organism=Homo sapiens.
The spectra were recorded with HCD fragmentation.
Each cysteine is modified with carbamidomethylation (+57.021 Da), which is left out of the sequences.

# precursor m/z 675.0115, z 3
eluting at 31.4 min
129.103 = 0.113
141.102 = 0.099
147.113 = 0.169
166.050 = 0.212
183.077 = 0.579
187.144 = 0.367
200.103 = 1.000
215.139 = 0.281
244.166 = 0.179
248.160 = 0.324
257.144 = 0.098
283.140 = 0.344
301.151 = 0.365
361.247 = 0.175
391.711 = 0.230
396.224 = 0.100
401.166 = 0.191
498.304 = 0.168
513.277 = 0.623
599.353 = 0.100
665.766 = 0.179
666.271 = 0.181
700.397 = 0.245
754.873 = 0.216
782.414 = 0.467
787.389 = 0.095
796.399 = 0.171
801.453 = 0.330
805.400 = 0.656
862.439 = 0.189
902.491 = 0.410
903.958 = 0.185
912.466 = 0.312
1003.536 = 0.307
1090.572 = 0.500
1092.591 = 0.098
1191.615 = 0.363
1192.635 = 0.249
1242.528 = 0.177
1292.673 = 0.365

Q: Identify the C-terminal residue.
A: Lysine (K).

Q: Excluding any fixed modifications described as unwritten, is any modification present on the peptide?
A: The answer is no.

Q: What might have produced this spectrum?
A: AQTITSETTSTTTTTHITK (secure)

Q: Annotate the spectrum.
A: {"y(1)": 147.113, "y(2)": 248.160, "y(3)": 361.247, "y(4)": 498.304, "y(5)": 599.353, "y(6)": 700.397, "y(7)": 801.453, "y(8)": 902.491, "y(9)": 1003.536, "y(10)": 1090.572, "y(11)": 1191.615, "y(12)": 1292.673, "y(14)++": 754.873, "y(15)++": 805.400, "y(17)++": 912.466, "b(2)": 200.103, "b(3)": 301.151, "y(1)-H2O": 129.103, "y(15)-H2O++": 796.399, "y(17)-NH3++": 903.958, "b(2)-NH3": 183.077, "b(3)-H2O": 283.140, "b(4)-H2O": 396.224, "internal TI-CO": 187.144, "internal TI": 215.139}